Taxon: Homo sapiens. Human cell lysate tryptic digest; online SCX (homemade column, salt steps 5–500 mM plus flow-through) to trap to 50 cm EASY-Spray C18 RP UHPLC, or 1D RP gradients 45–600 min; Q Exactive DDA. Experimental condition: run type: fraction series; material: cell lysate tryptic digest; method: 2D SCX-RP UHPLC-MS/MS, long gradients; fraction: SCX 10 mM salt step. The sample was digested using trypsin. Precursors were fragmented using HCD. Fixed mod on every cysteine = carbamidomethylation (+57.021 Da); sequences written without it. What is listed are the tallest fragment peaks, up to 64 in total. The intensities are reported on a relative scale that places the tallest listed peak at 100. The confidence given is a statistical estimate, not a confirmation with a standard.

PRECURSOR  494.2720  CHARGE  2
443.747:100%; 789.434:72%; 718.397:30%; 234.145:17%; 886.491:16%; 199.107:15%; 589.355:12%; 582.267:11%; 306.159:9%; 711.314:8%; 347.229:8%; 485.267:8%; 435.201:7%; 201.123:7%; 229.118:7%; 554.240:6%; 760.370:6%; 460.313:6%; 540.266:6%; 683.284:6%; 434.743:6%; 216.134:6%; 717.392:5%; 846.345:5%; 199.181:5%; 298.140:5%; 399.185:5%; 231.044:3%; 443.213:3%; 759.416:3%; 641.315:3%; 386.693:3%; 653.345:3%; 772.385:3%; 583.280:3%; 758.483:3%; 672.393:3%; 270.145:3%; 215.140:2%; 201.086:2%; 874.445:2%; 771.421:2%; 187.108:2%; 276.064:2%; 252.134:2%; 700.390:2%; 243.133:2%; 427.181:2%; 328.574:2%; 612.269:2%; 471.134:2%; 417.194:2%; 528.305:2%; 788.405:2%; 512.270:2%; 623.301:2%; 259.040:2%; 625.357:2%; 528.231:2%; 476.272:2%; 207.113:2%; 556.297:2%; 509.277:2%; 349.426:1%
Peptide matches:
  TPAEQ(+0.98)LLSK	99%
Modifications: deamidation on Q5
Calculated monoisotopic mass: 986.5284 Da
Precursor mass error: +1.0 ppm
Share of listed intensity explained: 72%
Protein match: Pre-mRNA-processing factor 40 homolog A (PRPF40A, O75400)
Location: 176-184
Residues the ladder does not order: S8-K9
Annotated peaks:
443.747 y8^2
789.434 y7
718.397 y6
234.145 y2
886.491 y8
199.107 b2
589.355 y5
347.229 y3
485.267 prec-H2O^2
201.123 int LS
460.313 y4
540.266 int PAEQ(+0.98)L
434.743 y8-H2O^2
216.134 y2-H2O
298.140 int PAE
399.185 b4
443.213 int AEQ(+0.98)L
641.315 b6
270.145 b3
215.140 int Q(+0.98)L-CO
201.086 int AE
771.421 y7-H2O
252.134 b3-H2O
700.390 y6-H2O
243.133 int Q(+0.98)L
427.181 int PAEQ(+0.98)
623.301 b6-H2O
528.231 b5